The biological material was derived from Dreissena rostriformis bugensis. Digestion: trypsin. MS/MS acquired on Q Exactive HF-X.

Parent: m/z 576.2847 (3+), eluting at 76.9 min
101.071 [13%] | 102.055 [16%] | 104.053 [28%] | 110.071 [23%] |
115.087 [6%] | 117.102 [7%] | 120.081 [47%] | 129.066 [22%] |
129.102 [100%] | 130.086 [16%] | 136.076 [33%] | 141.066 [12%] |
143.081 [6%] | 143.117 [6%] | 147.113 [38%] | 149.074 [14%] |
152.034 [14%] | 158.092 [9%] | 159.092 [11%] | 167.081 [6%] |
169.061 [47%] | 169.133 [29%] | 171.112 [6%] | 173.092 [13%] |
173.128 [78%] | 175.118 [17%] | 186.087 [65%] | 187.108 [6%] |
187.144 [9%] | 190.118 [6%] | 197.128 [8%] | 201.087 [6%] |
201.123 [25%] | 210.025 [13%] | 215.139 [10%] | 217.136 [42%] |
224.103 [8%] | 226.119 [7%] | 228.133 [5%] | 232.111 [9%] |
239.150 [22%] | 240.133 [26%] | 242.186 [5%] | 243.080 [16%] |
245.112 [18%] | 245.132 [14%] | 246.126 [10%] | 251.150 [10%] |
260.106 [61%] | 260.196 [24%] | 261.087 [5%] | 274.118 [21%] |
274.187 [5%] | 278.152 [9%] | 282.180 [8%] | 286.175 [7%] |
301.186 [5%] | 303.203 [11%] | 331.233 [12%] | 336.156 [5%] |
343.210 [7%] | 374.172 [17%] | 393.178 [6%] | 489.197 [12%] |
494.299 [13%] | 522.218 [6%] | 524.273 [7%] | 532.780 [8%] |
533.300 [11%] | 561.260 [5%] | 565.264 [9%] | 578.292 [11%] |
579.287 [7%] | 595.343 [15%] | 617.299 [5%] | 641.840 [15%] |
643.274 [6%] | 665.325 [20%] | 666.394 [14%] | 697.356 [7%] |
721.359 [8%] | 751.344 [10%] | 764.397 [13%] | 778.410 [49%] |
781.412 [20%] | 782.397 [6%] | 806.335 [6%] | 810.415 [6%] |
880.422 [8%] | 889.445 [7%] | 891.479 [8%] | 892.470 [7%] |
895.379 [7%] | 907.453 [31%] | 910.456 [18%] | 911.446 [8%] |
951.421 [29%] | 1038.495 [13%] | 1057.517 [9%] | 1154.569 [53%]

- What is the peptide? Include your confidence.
  GQMQKPFEDATYALK, 0.99

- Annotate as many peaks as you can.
  147.113 y1 | 260.196 y2 | 331.233 y3 | 494.299 y4 | 595.343 y5 | 666.394 y6 | 781.412 y7 | 910.456 y8 | 1057.517 y9 | 1154.569 y10 | 641.840 y11^2+ | 186.087 b2 | 129.102 y1-H2O | 130.086 y1-NH3 | 242.186 y2-H2O | 764.397 y7-NH3 | 697.356 y12-NH3^2+ | 169.061 b2-NH3 | 158.092 a2 | 336.156 ATY internal | 374.172 PFE internal | 489.197 PFED internal | 101.071 Imm-Q | 102.055 Imm-E | 104.053 Imm-M | 120.081 Imm-F | 136.076 Imm-Y

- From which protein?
  peptidylprolyl isomerase (DPMN_157167, A0A9D4EGV2, Dreissena polymorpha), residues 392 to 406.

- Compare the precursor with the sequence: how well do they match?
  The calculated m/z equals 576.2871; accordingly, the error equals -4.2 ppm.

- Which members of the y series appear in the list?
  y1, y2, y3, y4, y5, y6, y7, y8, y9, y10 and y11.